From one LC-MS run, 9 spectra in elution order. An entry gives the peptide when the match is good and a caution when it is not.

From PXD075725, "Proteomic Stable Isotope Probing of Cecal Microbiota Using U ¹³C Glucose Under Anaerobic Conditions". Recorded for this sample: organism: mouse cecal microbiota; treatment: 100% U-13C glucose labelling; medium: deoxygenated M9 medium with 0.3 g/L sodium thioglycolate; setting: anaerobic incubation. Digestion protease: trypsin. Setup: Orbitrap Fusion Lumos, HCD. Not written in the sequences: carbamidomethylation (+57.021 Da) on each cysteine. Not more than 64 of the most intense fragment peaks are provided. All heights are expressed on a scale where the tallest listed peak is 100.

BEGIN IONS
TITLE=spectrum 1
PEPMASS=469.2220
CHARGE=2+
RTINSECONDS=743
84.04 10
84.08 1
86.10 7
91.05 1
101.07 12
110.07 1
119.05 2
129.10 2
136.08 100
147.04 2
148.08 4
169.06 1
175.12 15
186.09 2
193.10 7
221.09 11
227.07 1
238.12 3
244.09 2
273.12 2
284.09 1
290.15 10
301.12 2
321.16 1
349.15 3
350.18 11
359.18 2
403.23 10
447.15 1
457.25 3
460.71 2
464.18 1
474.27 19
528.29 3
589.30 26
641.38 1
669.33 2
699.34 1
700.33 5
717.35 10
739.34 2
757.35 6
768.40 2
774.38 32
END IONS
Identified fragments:
  136.08 immonium Y
  774.38 y7
  589.30 y5
  474.27 y4
  175.12 y1
  101.07 immonium Q
  350.18 y6-H2O^2
  221.09 b2
  717.35 y6
  84.04 immonium Q-NH3
  290.15 y2
  403.23 y3
  193.10 a2
  86.10 immonium L/I
  757.35 y7-NH3
  700.33 y6-NH3
  349.15 b3
  186.09 internal-GQ
  244.09 internal-QD
  273.12 y2-NH3
  359.18 y6^2
  301.12 internal-GQD
  460.71 prec-NH3^2
  464.18 b4
  699.34 y6-H2O
  321.16 a3
  447.15 b4-NH3
Rank 1: YGQDALDR 0.98
Mass error: -0.7 ppm; Cleavages seen: 7 of 7

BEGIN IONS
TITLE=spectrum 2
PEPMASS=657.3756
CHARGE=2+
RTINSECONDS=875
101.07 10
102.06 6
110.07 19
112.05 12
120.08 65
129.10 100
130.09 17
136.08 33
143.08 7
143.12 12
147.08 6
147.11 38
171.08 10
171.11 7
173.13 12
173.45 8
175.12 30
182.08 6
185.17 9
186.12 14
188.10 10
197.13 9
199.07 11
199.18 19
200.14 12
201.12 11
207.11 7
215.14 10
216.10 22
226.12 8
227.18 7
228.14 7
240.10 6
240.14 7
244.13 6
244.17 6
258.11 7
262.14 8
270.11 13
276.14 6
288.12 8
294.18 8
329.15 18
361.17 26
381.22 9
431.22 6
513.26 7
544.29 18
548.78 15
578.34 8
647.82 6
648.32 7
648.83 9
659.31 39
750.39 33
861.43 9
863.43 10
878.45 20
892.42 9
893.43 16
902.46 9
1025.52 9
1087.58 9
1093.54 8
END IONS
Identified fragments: -
Rank 1: unknown

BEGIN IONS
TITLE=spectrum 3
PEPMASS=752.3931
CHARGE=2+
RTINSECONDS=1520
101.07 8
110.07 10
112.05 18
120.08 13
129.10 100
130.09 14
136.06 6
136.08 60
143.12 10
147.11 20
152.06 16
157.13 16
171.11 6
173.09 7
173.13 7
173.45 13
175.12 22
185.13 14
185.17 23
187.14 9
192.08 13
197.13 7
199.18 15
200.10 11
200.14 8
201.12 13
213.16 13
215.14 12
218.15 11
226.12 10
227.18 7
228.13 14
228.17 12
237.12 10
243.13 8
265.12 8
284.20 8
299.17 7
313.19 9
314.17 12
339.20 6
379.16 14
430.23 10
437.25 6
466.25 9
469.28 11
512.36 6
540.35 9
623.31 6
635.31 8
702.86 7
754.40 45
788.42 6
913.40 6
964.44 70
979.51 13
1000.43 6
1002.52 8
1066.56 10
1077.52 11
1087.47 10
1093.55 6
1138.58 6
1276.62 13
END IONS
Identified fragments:
  964.44 y8
  136.08 immonium Y
  175.12 y1
  1276.62 y11
  228.17 b2
  1077.52 y9
  313.19 internal-AQL
  540.35 b5
  101.07 immonium Q
  702.86 y12^2
  623.31 y5
  437.25 y3
  512.36 a5
  339.20 internal-QLP
Rank 1: VKAQLPEDADVYR 0.90
Mass error: -0.8 ppm; Cleavages seen: 7 of 12

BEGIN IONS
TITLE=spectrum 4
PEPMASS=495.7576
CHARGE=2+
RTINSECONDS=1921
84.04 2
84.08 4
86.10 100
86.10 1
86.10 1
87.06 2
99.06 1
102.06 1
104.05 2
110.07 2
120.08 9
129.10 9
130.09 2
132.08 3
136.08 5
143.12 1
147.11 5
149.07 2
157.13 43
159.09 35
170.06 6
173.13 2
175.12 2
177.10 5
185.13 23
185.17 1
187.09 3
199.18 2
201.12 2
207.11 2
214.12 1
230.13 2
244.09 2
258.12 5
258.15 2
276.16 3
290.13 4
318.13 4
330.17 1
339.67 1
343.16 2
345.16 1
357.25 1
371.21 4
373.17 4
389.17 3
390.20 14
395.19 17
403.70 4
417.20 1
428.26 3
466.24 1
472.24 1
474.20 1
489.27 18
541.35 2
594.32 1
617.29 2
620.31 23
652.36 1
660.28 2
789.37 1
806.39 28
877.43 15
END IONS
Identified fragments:
  86.10 immonium L/I
  157.13 a2
  159.09 immonium W
  806.39 y6
  620.31 y5
  185.13 b2
  489.27 y4
  395.19 y6-NH3^2
  877.43 y7
  390.20 y3
  129.10 y1-H2O
  258.12 internal-AW
  147.11 y1
  84.08 immonium K-NH3
  373.17 y3-NH3
  290.13 internal-WM-CO
  318.13 internal-WM
  371.21 b3
  403.70 y6^2
  276.16 y2
  389.17 internal-AWM
  130.09 y1-NH3
  230.13 internal-AW-CO
  244.09 internal-NE
  258.15 y2-H2O
  84.04 immonium E-H2O
  343.16 internal-VNE
  87.06 immonium N
  104.05 immonium M
  472.24 y4-NH3
  345.16 internal-MVN
  789.37 y6-NH3
  102.06 immonium E
  417.20 internal-WMV
  474.20 internal-MVNE
  214.12 internal-VN
Rank 1: IAWMVNEK 0.99
Mass error: +0.2 ppm; Cleavages seen: 7 of 7

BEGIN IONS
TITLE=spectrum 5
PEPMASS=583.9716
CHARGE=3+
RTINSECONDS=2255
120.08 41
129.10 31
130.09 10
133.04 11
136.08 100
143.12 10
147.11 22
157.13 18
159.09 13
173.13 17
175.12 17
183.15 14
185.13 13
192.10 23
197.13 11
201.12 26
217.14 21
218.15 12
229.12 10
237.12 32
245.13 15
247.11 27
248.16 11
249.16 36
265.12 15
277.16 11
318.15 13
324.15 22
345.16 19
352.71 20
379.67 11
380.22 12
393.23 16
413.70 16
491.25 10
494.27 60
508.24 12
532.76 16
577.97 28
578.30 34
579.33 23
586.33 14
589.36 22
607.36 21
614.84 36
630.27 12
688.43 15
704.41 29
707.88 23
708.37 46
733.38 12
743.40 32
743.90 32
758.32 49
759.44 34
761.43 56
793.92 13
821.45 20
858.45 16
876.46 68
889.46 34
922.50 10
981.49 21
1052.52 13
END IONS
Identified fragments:
  136.08 immonium Y
  578.30 prec-NH3^3
  129.10 y1-H2O
  577.97 prec-H2O^3
  589.36 y5
  147.11 y1
  688.43 y6
  248.16 y2
  130.09 y1-NH3
Rank 1: QYDKNLGNEVEVLTK 0.60
Probably co-isolated: FSHSGNQLDGPITAFR (3+), giving y1 175.12, y3 393.23, y4 494.27, y5 607.36, b6 630.27, y6 704.41, b7 758.32, y7 761.43, y8 876.46

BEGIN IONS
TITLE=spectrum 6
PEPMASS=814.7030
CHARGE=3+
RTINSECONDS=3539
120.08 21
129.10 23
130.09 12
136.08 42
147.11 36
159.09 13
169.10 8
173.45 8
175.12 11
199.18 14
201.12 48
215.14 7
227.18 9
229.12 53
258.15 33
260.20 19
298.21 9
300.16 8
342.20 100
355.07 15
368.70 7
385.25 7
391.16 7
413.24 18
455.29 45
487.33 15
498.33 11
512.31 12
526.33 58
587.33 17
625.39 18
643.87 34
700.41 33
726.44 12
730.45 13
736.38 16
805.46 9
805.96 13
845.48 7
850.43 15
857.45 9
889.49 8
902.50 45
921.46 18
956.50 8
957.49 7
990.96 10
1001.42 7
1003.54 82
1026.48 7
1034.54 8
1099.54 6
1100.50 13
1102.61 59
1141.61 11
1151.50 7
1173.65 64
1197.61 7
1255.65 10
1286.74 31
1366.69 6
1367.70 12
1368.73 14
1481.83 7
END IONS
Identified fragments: -
Rank 1: unknown

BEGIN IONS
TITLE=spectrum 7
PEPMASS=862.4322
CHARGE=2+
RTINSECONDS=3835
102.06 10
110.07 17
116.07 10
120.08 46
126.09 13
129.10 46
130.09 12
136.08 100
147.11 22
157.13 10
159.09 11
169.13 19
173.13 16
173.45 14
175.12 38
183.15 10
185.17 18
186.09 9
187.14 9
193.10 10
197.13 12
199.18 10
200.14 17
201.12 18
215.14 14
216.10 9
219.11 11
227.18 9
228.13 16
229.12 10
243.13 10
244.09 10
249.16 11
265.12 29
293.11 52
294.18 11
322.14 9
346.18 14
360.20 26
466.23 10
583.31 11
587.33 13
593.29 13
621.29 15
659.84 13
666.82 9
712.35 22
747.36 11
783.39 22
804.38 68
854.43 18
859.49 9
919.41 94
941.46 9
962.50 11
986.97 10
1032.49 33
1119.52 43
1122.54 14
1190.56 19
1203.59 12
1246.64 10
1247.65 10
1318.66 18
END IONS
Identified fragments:
  136.08 immonium Y
  293.11 b2
  120.08 immonium F
  129.10 y1-H2O
  265.12 a2
  147.11 y1
  1318.66 y12
  1122.54 y10
  659.84 y12^2
  130.09 y1-NH3
  294.18 y2
  466.23 y4
  102.06 immonium E
Rank 1: YELPVNDSQIVGDFK 0.80

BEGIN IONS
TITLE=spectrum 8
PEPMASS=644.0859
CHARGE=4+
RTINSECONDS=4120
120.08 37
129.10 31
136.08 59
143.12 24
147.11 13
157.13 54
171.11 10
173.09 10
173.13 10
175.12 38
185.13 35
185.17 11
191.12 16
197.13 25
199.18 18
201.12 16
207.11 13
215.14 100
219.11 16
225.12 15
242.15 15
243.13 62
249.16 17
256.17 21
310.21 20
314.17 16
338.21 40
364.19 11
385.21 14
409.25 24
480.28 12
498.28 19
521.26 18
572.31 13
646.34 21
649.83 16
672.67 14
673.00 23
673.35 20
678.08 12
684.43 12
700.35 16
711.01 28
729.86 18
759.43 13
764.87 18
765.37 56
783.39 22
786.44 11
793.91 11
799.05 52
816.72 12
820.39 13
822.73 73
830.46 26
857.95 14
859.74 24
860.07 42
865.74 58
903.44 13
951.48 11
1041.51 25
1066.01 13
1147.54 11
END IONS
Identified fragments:
  136.08 immonium Y
  129.10 y1-H2O
  1041.51 y8
  673.35 b6-H2O
  521.26 y8^2
  764.87 y13^2
  249.16 a2
  191.12 y3^2
  700.35 y12^2
  649.83 y11^2
  572.31 b5-H2O
  147.11 y1
  820.39 y14-NH3^2
  786.44 b7-H2O
Rank 1: IYEALTILQETGSLPDEYRPHK 0.85
Mass error: -1.1 ppm; Cleavages seen: 6 of 21

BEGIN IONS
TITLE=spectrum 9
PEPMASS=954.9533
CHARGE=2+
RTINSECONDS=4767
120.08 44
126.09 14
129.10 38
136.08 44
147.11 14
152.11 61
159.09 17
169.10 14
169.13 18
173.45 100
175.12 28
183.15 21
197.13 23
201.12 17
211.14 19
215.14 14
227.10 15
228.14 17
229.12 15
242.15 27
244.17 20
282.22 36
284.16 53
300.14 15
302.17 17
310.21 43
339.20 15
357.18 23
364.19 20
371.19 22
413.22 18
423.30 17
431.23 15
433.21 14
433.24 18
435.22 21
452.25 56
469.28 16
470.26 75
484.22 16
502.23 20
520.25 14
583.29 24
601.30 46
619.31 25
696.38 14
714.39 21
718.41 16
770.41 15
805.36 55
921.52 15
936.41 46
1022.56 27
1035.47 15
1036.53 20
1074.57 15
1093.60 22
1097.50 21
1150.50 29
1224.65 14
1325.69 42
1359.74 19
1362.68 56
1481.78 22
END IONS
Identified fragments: -
Rank 1: no reliable match